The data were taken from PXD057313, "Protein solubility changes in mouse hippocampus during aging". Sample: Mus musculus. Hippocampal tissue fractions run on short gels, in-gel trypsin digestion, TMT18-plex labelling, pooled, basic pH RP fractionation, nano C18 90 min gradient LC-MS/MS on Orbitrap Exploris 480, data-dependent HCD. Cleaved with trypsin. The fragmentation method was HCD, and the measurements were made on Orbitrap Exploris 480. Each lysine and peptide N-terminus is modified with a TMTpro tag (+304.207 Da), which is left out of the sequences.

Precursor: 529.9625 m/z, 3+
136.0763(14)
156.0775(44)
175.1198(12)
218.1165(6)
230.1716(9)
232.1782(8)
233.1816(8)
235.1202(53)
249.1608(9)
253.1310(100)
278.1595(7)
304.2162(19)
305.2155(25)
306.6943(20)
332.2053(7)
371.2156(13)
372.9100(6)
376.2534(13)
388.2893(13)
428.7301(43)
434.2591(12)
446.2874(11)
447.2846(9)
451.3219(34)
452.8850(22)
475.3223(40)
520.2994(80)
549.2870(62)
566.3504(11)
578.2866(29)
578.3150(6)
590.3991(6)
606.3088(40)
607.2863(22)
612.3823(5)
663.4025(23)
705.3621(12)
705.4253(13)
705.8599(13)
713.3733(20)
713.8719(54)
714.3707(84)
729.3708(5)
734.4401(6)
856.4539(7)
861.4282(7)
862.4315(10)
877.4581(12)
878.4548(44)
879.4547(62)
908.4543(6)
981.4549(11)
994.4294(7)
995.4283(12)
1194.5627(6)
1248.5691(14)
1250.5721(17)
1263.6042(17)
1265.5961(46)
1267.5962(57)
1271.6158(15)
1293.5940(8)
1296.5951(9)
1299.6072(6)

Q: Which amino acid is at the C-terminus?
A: Residue: lysine (K).

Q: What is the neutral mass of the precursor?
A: The value is 1586.866 Da, the product of (m/z − 1.00728) and 3.

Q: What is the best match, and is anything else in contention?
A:
* EDGPYDRK, confident

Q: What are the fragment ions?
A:
y6 2+ 520.2994
b2 549.2870
b3 606.3088
y1 451.3219
whole tag 305.2155
y2 2+ 304.2162
imm. Y 136.0763
y3-NH3 705.4253
b1 434.2591
b6 981.4549
a3 578.3150
y2-NH3 590.3991